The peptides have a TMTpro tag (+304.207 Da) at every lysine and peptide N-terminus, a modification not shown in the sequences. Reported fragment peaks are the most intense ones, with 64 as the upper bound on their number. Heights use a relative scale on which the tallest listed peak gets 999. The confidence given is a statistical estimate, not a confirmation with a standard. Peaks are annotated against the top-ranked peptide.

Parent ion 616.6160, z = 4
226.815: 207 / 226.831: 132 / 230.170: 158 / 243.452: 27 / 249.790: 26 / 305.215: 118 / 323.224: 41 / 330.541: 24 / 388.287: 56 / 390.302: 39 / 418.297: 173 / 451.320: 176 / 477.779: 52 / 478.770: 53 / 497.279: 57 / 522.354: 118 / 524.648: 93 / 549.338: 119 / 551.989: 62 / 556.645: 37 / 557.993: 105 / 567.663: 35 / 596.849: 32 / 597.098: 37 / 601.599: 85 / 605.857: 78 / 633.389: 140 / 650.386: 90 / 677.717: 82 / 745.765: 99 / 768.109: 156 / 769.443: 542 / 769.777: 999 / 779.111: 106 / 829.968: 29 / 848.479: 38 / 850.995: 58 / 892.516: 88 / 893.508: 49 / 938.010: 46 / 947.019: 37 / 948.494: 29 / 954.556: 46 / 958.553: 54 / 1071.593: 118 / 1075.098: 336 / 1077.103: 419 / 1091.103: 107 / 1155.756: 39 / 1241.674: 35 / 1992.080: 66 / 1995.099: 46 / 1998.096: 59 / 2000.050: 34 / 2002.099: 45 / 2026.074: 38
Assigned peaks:
451.320 y1
522.354 y2
954.556 y6
477.779 y6++
524.648 y9+++
850.995 y10++
567.663 y10+++
418.297 b1
549.338 b2
650.386 b3
892.516 b5
1995.099 b13-H2O
390.302 a1
305.215 whole tag
Rank 1: LMTLEQGKPLAEAK with a sodium ion in place of a proton (+21.982 Da); the site is not settled (strong, 90%)

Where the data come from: Digestion of the proteins employed trypsin. Run on Orbitrap Fusion Lumos.